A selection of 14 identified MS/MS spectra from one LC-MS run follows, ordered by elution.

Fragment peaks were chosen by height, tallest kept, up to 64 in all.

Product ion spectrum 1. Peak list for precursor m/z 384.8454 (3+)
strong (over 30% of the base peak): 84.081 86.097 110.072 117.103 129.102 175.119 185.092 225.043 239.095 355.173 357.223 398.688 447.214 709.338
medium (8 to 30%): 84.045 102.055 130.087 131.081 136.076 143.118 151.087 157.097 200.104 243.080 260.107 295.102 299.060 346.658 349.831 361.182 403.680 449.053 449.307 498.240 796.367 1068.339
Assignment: VC(cam)PSPNHGER
Est. probability: 0.99
Competing matches: -
Observed mass: 1151.514 Da
Interpreted peaks: E-H2O immonium (84.045), E immonium (102.055), H immonium (110.072), y1 (175.119), b2 (260.107), y6-NH3++ (346.658), y6++ (355.173), y3 (361.182), y7++ (398.688), y8++ (447.214), y4 (498.240), y6 (709.338), y7 (796.367)

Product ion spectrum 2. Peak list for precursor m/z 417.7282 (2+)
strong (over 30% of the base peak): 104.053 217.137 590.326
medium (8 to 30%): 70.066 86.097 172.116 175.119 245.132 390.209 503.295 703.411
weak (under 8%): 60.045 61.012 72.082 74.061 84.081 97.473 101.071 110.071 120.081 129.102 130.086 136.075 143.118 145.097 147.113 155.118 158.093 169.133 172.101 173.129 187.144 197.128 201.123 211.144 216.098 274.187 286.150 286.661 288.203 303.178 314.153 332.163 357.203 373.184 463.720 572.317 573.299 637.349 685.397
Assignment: MLSISQR
Est. probability: 0.99
Competing matches: -
Protein: Phosphoenolpyruvate carboxylase (ppc, A0A3G8M6Q0)
Observed mass: 833.442 Da
Interpreted peaks: S immonium (60.045), L/I immonium (86.097), Q immonium (101.071), M immonium (104.053), y1-NH3 (158.093), int. LS-CO (173.129), y1 (175.119), int. LS (201.123), int. SQ (216.098), a2 (217.137), b2 (245.132), y2-NH3 (286.150), y5-H2O++ (286.661), y2 (303.178), b3-H2O (314.153), b3 (332.163), y3-NH3 (373.184), y3 (390.209), y4 (503.295), y5-H2O (572.317), y5-NH3 (573.299), y5 (590.326), y6-H2O (685.397), y6 (703.411)

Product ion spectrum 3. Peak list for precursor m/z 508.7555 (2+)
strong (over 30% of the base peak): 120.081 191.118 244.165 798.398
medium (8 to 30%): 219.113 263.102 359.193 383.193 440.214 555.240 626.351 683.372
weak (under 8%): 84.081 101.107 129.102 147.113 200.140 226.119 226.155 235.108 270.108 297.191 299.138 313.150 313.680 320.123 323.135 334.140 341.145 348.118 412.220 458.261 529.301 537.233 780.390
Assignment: AFDGPAVDPK
Est. probability: 0.99
Competing matches: -
Observed mass: 1015.496 Da
Interpreted peaks: K-NH3 immonium (84.081), K immonium (101.107), F immonium (120.081), y1-H2O (129.102), y1 (147.113), a2 (191.118), b2 (219.113), int. GPA (226.119), y2-H2O (226.155), int. FD-CO (235.108), y2 (244.165), int. FD (263.102), int. DGP (270.108), y6++ (313.680), int. FDG (320.123), b3 (334.140), int. DGPA (341.145), y3 (359.193), int. PAVD (383.193), y4 (458.261), y5 (529.301), y6 (626.351), y7 (683.372), y8-H2O (780.390), y8 (798.398)

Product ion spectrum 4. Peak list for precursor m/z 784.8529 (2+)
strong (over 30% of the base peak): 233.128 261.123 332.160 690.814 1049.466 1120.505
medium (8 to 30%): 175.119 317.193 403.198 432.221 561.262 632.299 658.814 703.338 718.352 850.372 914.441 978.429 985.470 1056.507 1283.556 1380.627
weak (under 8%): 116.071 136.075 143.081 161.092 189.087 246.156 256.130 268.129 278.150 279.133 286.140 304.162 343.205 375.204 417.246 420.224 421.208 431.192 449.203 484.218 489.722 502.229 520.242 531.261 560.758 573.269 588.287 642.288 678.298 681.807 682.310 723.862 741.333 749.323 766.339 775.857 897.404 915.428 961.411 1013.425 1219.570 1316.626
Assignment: STPYAAQM(ox)AAEDAAR
Est. probability: 0.99
Competing matches: -
Observed mass: 1567.691 Da
Interpreted peaks: Y immonium (136.075), int. AA (143.081), a2 (161.092), y1 (175.119), b2 (189.087), int. PY-CO (233.128), y2 (246.156), int. PY (261.123), b3-H2O (268.129), b3 (286.140), y3 (317.193), int. PYA (332.160), int. PYAA (403.198), a4 (421.208), b4-H2O (431.192), y4 (432.221), b4 (449.203), y9++ (489.722), b5-H2O (502.229), b5 (520.242), y11++ (560.758), y5 (561.262), b6-H2O (573.269), y6 (632.299), y12++ (642.288), y13-CH4SO++ (658.814), y13-H2O++ (681.807), y13-H2O++ M+1 (682.310), y13++ (690.814), y7 (703.338), y14++ (741.333), y8 (850.372), y9-NH3 (961.411), y9 (978.429), y10-CH4SO (985.470), y10 (1049.466), y11-CH4SO (1056.507), y11 (1120.505), y12-CH4SO (1219.570), y13-CH4SO (1316.626), y13 (1380.627)

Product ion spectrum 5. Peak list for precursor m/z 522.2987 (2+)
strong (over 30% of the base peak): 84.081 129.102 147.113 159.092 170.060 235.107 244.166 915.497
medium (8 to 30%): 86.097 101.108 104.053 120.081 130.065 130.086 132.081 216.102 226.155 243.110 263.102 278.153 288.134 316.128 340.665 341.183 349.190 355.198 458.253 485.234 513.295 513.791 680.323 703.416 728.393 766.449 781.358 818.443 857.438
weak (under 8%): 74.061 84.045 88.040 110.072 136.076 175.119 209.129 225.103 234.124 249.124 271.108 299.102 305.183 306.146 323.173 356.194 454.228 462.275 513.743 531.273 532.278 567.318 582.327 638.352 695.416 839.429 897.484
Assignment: KPDGAILAMK
Est. probability: 0.99
Competing matches: -
Observed mass: 1042.583 Da
Interpreted peaks: K-NH3 immonium (84.081), L/I immonium (86.097), D immonium (88.040), a1 (101.108), M immonium (104.053), y1-H2O (129.102), y1-NH3 (130.086), y1 (147.113), b2-NH3 (209.129), b2 (226.155), y2 (278.153), b3-H2O (323.173), b3 (341.183), y3 (349.190), int. PDGAI (454.228), y9++ (458.253), y4 (462.275), precursor-H2O++ (513.295), precursor-NH3++ (513.791), int. PDGAIL (567.318), b6 (582.327), b7 (695.416), y7 (703.416), b8 (766.449), y8 (818.443), b9 (897.484), y9 (915.497)

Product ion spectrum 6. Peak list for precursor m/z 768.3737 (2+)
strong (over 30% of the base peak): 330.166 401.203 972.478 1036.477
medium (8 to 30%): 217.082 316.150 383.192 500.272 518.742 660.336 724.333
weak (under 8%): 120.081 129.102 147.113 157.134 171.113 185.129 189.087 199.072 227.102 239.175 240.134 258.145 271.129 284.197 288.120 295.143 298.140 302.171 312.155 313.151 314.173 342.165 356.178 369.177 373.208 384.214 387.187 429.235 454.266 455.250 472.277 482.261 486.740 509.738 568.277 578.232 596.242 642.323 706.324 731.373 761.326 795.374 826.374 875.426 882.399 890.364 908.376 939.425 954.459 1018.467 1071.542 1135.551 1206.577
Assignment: SELAVPGSAPGM(ox)FEK
Est. probability: 0.98
Competing matches: -
Observed mass: 1534.733 Da
Interpreted peaks: F immonium (120.081), y1-H2O (129.102), y1 (147.113), int. LA-CO (157.134), int. AV (171.113), int. LA (185.129), a2 (189.087), b2-H2O (199.072), b2 (217.082), y2-H2O (258.145), int. LAV (284.197), a3 (302.171), b3-H2O (312.155), int. PGSA (313.151), int. ELA (314.173), b3 (330.166), a4 (373.208), b4-H2O (383.192), b4 (401.203), a5 (472.277), b5-H2O (482.261), y10-CH4SO++ (486.740), b5 (500.272), y10-H2O++ (509.738), y10++ (518.742), y11++ (568.277), int. PGM(ox)FE (578.232), y13++ (660.336), y6-H2O (706.324), y6 (724.333), y7-CH4SO (731.373), y7 (795.374), y9-CH4SO (875.426), y8 (882.399), y9 (939.425), y10-CH4SO (972.478), y10-H2O (1018.467), y10 (1036.477), y11-CH4SO (1071.542), y11 (1135.551), y12 (1206.577)

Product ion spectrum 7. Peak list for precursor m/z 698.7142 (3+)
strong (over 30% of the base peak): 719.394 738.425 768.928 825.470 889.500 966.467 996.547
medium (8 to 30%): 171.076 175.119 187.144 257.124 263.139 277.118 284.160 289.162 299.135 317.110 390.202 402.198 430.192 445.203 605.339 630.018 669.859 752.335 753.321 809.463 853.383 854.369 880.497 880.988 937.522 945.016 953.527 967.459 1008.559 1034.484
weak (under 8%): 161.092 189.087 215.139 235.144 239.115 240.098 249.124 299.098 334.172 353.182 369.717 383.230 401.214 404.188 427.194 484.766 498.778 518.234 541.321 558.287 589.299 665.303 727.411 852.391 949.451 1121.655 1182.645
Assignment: STQQIVVEQIGSPIGRPER
Est. probability: 0.99
Competing matches: -
Protein: Large ribosomal subunit protein uL30 (rpmD, A0A3G8M686)
Observed mass: 2093.121 Da
Interpreted peaks: a2 (161.092), b2-H2O (171.076), y1 (175.119), b2 (189.087), int. QQ (257.124), b3-H2O (299.135), y3 (401.214), b4-H2O (427.194), b4 (445.203), y9++ (484.766), b5 (558.287), y11++ (605.339), y12++ (669.859), y13++ (719.394), y14++ (768.928), y15++ (825.470), y16-H2O++ (880.497), y16-NH3++ (880.988), y16++ (889.500), y17-NH3++ (945.016), y17++ (953.527)

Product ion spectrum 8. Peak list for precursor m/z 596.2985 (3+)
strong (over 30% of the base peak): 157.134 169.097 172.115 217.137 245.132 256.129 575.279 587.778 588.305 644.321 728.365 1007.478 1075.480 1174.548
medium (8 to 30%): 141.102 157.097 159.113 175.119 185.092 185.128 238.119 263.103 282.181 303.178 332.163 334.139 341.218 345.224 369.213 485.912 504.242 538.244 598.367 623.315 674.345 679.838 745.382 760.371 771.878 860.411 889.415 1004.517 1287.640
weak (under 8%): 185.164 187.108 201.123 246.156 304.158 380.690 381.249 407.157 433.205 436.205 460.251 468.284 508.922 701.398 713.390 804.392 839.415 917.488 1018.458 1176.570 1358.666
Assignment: MLSPAIVGEEHYDVAR
Est. probability: 0.99
Competing matches: -
Observed mass: 1785.874 Da
Interpreted peaks: int. PA-CO (141.102), int. VG (157.097), int. AI-CO (157.134), int. PA (169.097), y1 (175.119), int. SP (185.092), int. AI (185.128), int. LS (201.123), a2 (217.137), int. SPA-H2O (238.119), b2 (245.132), y2 (246.156), int. SPA (256.129), int. PAI (282.181), b3 (332.163), int. AIVG (341.218), y3 (345.224), int. LSPA (369.213), y6++ (380.690), int. PAIV (381.249), y7-H2O++ (436.205), y4 (460.251), y13+++ (485.912), y9++ (538.244), y10++ (587.778), y5 (623.315), y11++ (644.321), y12++ (679.838), y13++ (728.365), y6 (760.371), y14++ (771.878), y7 (889.415), y8 (1018.458), y9 (1075.480), y10 (1174.548), y11 (1287.640), y12 (1358.666)

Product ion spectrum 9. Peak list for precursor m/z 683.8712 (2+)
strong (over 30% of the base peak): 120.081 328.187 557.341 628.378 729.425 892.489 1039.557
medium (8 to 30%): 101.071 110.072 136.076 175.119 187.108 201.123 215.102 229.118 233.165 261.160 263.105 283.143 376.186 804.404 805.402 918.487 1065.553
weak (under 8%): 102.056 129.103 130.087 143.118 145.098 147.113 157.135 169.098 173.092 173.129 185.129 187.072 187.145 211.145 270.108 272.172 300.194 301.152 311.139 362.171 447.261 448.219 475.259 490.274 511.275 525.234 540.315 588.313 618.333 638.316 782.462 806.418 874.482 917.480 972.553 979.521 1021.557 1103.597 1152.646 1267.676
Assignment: VDIFYTAPTAIR
Est. probability: 0.99
Competing matches: -
Protein: Acetyl-coenzyme A synthetase (acs, A0ABX6EJQ9)
Observed mass: 1365.728 Da
Interpreted peaks: F immonium (120.081), Y immonium (136.076), int. TA-CO (145.098), int. AI-CO (157.135), int. AP (169.098), int. TA (173.092), y1 (175.119), int. AI (185.129), a2 (187.108), int. DI-CO (201.123), b2 (215.102), int. DI (229.118), int. IF-CO (233.165), int. IF (261.160), int. FY-CO (283.143), a3 (300.194), int. FY (311.139), b3 (328.187), int. DIF (376.186), a4 (447.261), b4 (475.259), y9-H2O++ (511.275), y5-NH3 (540.315), y5 (557.341), y6 (628.378), b5 (638.316), y7 (729.425), y8-H2O (874.482), y8 (892.489), y9 (1039.557), y10 (1152.646), y11 (1267.676)

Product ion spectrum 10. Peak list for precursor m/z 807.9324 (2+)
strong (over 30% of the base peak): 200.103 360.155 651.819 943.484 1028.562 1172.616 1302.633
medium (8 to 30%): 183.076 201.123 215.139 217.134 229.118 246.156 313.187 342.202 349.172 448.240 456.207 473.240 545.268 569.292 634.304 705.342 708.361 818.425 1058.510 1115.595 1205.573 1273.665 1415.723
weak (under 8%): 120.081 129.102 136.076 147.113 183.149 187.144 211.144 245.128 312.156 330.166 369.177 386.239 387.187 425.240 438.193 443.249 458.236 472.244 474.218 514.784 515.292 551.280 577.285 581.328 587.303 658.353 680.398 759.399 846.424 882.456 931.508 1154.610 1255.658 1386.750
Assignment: LDLTGSPILAGEVSDK
Est. probability: 0.99
Competing matches: -
Observed mass: 1613.850 Da
Interpreted peaks: y1-H2O (129.102), y1 (147.113), a2 (201.123), b2 (229.118), int. DLT-H2O (312.156), int. DLT (330.166), b3 (342.202), y3 (349.172), int. DLTG (387.187), b4-H2O (425.240), b4 (443.249), y4 (448.240), y10++ (514.784), b6-H2O (569.292), y5 (577.285), int. PILAGE (581.328), b6 (587.303), y6 (634.304), y7 (705.342), y8 (818.425), y9 (931.508), y10 (1028.562), y11 (1115.595), y12-H2O (1154.610), y12 (1172.616), y13-H2O (1255.658), y13 (1273.665), y14 (1386.750)

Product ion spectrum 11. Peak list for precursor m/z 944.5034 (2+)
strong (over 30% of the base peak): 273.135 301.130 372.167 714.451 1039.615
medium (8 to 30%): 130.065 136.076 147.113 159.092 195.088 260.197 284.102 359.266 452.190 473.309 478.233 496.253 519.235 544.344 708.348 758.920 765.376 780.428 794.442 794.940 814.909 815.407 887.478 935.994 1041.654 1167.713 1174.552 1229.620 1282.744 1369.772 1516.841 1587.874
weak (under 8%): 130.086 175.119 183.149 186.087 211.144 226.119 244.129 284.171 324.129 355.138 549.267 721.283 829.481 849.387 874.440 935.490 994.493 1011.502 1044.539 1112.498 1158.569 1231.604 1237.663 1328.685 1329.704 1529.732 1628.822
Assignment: NWAFSDKPLDGLANVLK
Est. probability: 0.99
Competing matches: -
Observed mass: 1886.992 Da
Interpreted peaks: y1-NH3 (130.086), y1 (147.113), W immonium (159.092), int. PL-CO (183.149), int. AN (186.087), int. PL (211.144), int. DK (244.129), y2 (260.197), a2 (273.135), b2-NH3 (284.102), b2 (301.130), b3-NH3 (355.138), y3 (359.266), b3 (372.167), y4 (473.309), int. FSDK (478.233), b4 (519.235), y5 (544.344), b13++ (708.348), y7 (714.451), y14++ (758.920), b14++ (765.376), y15++ (794.442), y15++ M+1 (794.940), b15++ (814.909), b15++ M+1 (815.407), y8 (829.481), b7 (849.387), y16++ (887.478), precursor-H2O++ (935.490), precursor-NH3++ (935.994), y10 (1039.615), y11 (1167.713), b10 (1174.552), y12 (1282.744), y13 (1369.772), y14 (1516.841), b14 (1529.732), y15 (1587.874), b15 (1628.822)

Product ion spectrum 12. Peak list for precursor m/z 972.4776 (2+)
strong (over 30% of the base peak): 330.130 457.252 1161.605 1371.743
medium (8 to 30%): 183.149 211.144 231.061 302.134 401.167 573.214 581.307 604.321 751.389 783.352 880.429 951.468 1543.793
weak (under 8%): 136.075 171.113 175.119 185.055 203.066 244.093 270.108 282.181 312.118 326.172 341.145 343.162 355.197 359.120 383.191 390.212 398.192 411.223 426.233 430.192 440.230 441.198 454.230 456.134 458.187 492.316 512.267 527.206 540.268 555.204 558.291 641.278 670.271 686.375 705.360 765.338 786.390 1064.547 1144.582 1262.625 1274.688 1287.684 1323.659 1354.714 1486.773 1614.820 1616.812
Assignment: DDVAGDPLPLAEFFPNAR
Est. probability: 0.99
Competing matches: -
Observed mass: 1942.941 Da
Interpreted peaks: int. VA (171.113), y1 (175.119), int. PL-CO (183.149), a2 (203.066), int. PL (211.144), b2 (231.061), int. AGD (244.093), int. GDP (270.108), int. PLA (282.181), a3 (302.134), b3-H2O (312.118), int. DPL (326.172), b3 (330.130), int. AGDP (341.145), int. DVAG (343.162), int. GDPL (383.191), b4 (401.167), int. PLAE (411.223), a5 (430.192), y4-NH3 (440.230), y4 (457.252), b5 (458.187), int. PLPLA (492.316), b6-H2O (555.204), int. PLAEF (558.291), b6 (573.214), y10++ (581.307), y5 (604.321), b7 (670.271), y12++ (686.375), int. PLAEFF (705.360), y6 (751.389), b8-H2O (765.338), b8 (783.352), y7 (880.429), y8 (951.468), y10-NH3 (1144.582), y10 (1161.605), y11 (1274.688), y12-NH3 (1354.714), y12 (1371.743), y13 (1486.773), y14 (1543.793), y15 (1614.820)

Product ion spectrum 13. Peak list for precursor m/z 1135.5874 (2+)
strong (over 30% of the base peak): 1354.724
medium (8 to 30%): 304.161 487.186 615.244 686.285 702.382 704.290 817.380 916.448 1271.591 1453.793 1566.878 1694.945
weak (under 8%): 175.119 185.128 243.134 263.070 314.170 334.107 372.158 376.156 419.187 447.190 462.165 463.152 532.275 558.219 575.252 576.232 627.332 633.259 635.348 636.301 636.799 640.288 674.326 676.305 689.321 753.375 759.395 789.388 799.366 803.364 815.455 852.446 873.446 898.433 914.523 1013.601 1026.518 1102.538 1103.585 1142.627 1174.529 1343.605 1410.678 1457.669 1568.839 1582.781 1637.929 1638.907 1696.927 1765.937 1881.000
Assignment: EIM(ox)DAGALVPDEVVIGLIDER
Est. probability: 0.90
Competing matches: -
Protein: Adenylate kinase (adk, A0ABX6EIL0)
Observed mass: 2269.160 Da
Interpreted peaks: y1 (175.119), int. AL (185.128), b2 (243.134), int. M(ox)D (263.070), y2 (304.161), int. M(ox)DA (334.107), b3-H2O (372.158), int. IM(ox)D (376.156), y3 (419.187), int. IM(ox)DA (447.190), b4-H2O (487.186), y4 (532.275), b5-H2O (558.219), b5 (576.232), b6-H2O (615.244), b6 (633.259), b7-H2O (686.285), y6 (702.382), b7 (704.290), b8-CH4SO (753.375), a8 (789.388), b8-H2O (799.366), y7 (815.455), b8 (817.380), b9-CH4SO (852.446), b9-H2O (898.433), y8 (914.523), b9 (916.448), y9 (1013.601), precursor-CH4SO++ (1103.585), y10 (1142.627), y12 (1354.724), y13 (1453.793), y14 (1566.878), y15 (1637.929), y16 (1694.945), y17 (1765.937), y18 (1881.000)

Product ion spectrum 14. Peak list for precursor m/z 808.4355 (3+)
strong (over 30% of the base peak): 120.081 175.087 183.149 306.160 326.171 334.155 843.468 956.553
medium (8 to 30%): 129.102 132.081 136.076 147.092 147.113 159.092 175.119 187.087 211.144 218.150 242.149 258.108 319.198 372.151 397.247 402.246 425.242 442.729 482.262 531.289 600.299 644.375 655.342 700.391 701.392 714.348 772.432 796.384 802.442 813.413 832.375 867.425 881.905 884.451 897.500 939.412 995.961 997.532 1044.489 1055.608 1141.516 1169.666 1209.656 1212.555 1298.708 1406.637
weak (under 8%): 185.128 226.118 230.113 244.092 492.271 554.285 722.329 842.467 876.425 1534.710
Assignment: TGAEQLNVAIQENVLAQLENLR
Est. probability: 0.99
Competing matches: -
Protein: Carbonic anhydrase (F7D13_03315, A0ABX6EET7)
Observed mass: 2422.285 Da
Interpreted peaks: y1 (175.119), b3 (230.113), int. GAE (258.108), int. QEN (372.151), y3 (402.246), y4 (531.289), b6 (600.299), y5 (644.375), b7 (714.348), y6 (772.432), b8-NH3 (796.384), b8 (813.413), y7 (843.468), b9-NH3 (867.425), b9 (884.451), y8 (956.553), b10 (997.532), y10 (1169.666), y11 (1298.708)
Further peaks fit a co-eluting peptide: FWPLDVEGAGHAGYEFYYTAK, charge 3, m/z 807.71; its peaks: y1 (147.113), y2 (218.150), y3 (319.198), b2 (334.155), y4 (482.262), y9 (1141.516), y10 (1212.555), y12 (1406.637)

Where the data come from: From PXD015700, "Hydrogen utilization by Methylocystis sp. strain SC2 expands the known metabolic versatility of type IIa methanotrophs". The sample material stems from Methylocystis hydrogenophila. The sample: strain: SC2; material: cells. enzyme=trypsin. Acquired on Q Exactive.